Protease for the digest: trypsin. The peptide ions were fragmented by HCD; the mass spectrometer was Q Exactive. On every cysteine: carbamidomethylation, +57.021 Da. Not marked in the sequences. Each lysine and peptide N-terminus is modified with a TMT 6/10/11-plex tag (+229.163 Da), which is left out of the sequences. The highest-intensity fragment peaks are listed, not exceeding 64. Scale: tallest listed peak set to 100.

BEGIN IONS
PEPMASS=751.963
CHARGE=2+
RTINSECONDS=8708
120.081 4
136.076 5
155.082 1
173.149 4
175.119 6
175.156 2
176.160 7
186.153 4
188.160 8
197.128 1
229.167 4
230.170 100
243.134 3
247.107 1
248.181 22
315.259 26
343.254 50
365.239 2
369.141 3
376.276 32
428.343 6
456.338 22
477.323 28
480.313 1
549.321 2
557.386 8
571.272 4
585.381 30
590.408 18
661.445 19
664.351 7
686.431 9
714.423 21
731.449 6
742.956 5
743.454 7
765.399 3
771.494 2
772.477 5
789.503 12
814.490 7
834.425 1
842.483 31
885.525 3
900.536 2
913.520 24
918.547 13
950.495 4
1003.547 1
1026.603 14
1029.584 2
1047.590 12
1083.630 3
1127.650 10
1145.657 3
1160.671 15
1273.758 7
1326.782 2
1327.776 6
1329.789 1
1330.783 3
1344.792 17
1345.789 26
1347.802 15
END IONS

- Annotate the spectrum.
  376.276 (y(1) +K), 477.323 (y(2) +T), 590.408 (y(3) +L), 661.445 (y(4) +A), 789.503 (y(5) +Q), 918.547 (y(6) +E), 1047.590 (y(7) +E), 1160.671 (y(8) +L), 343.254 (b(1) +L), 456.338 (b(2) +L), 585.381 (b(3) +E), 714.423 (b(4) +E), 842.483 (b(5) +Q), 913.520 (b(6) +A), 1026.603 (b(7) +L), 1127.650 (b(8) +T), 771.494 (y(5)-H2O), 772.477 (y(5)-NH3), 900.536 (y(6)-H2O), 1029.584 (y(7)-H2O), 315.259 (a(1)), 428.343 (a(2)), 557.386 (a(3)), 686.431 (a(4)), 814.490 (a(5)), 885.525 (a(6)), 742.956 (precursor-H2O 2+), 743.454 (precursor-NH3 2+), 243.134 (internal LE), 230.170 (intact tag)

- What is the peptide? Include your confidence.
  LLEEQALTK
Estimated confidence: 0.99

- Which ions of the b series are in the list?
  b1, b2, b3, b4, b5, b6, b7 and b8.

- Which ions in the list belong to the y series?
  y1, y2, y3, y4, y5, y6, y7 and y8.

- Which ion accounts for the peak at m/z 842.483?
  At m/z 842.483 the ion is b(5), which denotes the first 5 residues (LLEEQ), charge 1+.

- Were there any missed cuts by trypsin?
  None present.